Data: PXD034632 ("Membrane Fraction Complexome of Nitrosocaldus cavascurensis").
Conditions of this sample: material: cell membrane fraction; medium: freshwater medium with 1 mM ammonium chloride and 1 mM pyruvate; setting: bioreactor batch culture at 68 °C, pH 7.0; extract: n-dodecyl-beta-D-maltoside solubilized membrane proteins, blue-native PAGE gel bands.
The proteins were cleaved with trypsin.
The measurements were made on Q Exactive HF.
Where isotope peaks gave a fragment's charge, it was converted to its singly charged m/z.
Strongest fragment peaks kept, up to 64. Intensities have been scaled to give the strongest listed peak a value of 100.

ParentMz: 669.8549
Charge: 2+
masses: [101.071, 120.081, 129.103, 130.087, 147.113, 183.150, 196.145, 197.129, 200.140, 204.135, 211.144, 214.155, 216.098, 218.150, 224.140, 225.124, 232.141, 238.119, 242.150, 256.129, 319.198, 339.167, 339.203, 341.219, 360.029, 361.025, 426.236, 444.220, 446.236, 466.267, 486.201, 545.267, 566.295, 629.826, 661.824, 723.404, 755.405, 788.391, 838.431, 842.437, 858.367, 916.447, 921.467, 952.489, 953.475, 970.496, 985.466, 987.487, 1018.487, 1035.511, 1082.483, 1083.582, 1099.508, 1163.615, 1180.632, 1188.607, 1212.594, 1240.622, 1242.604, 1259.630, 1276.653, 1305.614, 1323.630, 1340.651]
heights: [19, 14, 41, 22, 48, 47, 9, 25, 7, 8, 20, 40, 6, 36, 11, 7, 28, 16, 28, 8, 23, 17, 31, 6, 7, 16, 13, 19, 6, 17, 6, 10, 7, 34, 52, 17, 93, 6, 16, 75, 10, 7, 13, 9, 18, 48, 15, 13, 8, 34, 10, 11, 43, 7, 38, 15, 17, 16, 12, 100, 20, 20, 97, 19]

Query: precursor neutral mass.
1337.695 Da [(m/z − 1.00728) × 2].

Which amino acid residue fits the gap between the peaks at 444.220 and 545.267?
A residue mass of 101.048, that of threonine (T), matches the observed gap of 101.047.

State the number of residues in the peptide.
It contains 13 residues.

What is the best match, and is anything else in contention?
GTPIQSPITPDGR
Confidence in the match: confident

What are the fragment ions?
232.141 is y2, 444.220 is y4, 545.267 is y5, 755.405 is y7, 842.437 is y8, 970.496 is y9, 1083.582 is y10, 1180.632 is y11, 256.129 is b3, 952.489 is y9-H2O, 953.475 is y9-NH3, 1163.615 is y11-NH3, 238.119 is b3-H2O, 566.295 is b6-H2O, 339.203 is internal-PIQ, 426.236 is internal-PIQS, 101.071 is immonium Q